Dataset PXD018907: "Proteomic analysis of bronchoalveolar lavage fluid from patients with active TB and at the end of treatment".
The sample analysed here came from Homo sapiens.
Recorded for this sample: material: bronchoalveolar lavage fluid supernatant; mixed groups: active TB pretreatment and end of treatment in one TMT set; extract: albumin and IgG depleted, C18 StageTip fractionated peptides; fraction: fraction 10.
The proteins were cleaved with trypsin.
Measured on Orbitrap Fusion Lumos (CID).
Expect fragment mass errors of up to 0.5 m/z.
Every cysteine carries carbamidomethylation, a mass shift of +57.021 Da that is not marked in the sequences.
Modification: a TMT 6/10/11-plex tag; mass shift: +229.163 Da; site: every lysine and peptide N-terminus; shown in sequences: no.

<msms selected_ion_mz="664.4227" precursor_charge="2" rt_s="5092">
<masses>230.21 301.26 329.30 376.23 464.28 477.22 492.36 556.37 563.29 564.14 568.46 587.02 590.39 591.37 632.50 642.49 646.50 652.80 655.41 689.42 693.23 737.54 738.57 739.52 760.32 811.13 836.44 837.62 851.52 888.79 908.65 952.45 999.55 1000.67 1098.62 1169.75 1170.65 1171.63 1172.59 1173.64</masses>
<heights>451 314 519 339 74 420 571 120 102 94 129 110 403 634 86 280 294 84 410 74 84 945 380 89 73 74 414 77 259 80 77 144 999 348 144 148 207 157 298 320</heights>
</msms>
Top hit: VYVFLTK
Chance of being right: 0.99
Modifications: only the fixed ones; Elemental formula: C60[13C]8H108N10[15N]2O14; Theoretical neutral mass: 1326.8317 Da; Mass error: -0.6 ppm; Intensity explained: 68%; Cleavages seen: 6 of 6; Taxon: Homo sapiens; Measured neutral mass: 1326.831 Da; Cleavage: one end was not made by the enzyme
Assigned peaks: 301.26 is a1; 329.30 is b1; 376.23 is y1; 464.28 is a2; 477.22 is y2; 492.36 is b2; 563.29 is a3; 590.39 is y3; 591.37 is b3; 655.41 is p-H2O++; 737.54 is y4; 738.57 is y4 isotope; 836.44 is y5; 837.62 is y5 isotope; 851.52 is b5; 952.45 is b6; 999.55 is y6; 1000.67 is y6 isotope